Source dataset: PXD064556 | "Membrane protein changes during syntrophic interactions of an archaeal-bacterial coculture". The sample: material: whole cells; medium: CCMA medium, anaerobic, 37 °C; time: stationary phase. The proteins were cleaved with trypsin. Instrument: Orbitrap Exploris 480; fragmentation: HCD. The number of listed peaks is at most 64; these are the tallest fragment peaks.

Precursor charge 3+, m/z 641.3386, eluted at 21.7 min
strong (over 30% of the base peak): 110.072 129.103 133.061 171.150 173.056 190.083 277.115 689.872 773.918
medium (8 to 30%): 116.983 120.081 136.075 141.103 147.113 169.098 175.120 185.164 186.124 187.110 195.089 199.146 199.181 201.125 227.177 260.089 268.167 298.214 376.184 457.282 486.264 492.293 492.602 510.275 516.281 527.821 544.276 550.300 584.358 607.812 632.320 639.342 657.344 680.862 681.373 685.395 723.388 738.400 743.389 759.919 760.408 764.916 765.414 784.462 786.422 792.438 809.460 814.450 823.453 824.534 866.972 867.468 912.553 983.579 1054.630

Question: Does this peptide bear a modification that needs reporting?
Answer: Negative.

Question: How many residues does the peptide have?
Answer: A total of 18 residues.

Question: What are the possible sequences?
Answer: HGEKLNLKDIETPAVSGN 99%

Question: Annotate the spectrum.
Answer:
imm H	110.072
y1	133.061
internal-PA-CO	141.103
internal-PA	169.098
y2-NH3	173.056
internal-VS	187.110
y2	190.083
b2	195.089
y3-NH3	260.089
internal-PAV	268.167
y3	277.115
y4	376.184
y6	544.276
b11²⁺	639.342
b12-H2O²⁺	680.862
b12²⁺	689.872
b13²⁺	738.400
b14-H2O²⁺	764.916
b14-H2O²⁺ iso1	765.414
b14²⁺	773.918
b7	792.438
b15-H2O²⁺	814.450
b15²⁺	823.453
b16²⁺	866.972
b16²⁺ iso1	867.468
Probably co-isolated: LLAAKVEVPNVK, charge 2, m/z 640.90; its peaks: y1 147.113, b2 227.177, b3 298.214, y4 457.282, y6 685.395, y7 784.462, y8 912.553, y10 1054.630